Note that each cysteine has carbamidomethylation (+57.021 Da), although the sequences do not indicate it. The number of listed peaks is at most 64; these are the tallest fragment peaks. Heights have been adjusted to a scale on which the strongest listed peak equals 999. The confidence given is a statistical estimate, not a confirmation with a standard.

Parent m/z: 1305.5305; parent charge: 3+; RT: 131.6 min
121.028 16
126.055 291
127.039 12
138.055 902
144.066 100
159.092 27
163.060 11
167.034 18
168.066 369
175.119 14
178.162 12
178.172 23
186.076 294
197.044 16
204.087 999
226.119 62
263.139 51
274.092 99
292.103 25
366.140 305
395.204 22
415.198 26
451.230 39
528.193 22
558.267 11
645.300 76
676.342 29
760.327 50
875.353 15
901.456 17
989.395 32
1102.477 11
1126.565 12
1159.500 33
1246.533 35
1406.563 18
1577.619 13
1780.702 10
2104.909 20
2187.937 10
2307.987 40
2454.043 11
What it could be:
1. LDWLGNCSGLNDDSYGYR with an N-glycan of about 1810 Da, composition not settled (good)
Measured neutral mass: 3913.570 Da
Fragment annotation: {"oxonium HexNAc": 204.087, "oxonium HexNAc fragment": 138.055, "oxonium HexNAc-2H2O": 168.066, "oxonium HexHexNAc": 366.140, "oxonium HexNAc-H2O": 186.076, "oxonium HexNAc fragment": 144.066, "y5+": 645.300, "y6+": 760.327, "Y1+": 2307.987, "y11+": 1246.533, "y10+": 1159.500, "y8+": 989.395, "immonium W": 159.092, "b3+": 415.198, "y3+": 395.204, "oxonium Hex2HexNAc": 528.193, "Y0+": 2104.909, "y12+": 1406.563, "y7+": 875.353, "y1+": 175.119, "y14+": 1577.619, "y9+": 1102.477, "y4+": 558.267, "Y1+Fuc+": 2454.043}

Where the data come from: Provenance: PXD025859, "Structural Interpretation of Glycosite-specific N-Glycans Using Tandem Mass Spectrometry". Sample conditions: organism: Mus musculus; material: brain; treatment: untreated; extract: C18 desalting, MAX then HILIC glycopeptide enrichment. Proteins were proteolysed with trypsin. Instrument = Orbitrap Fusion Lumos; fragmentation = HCD.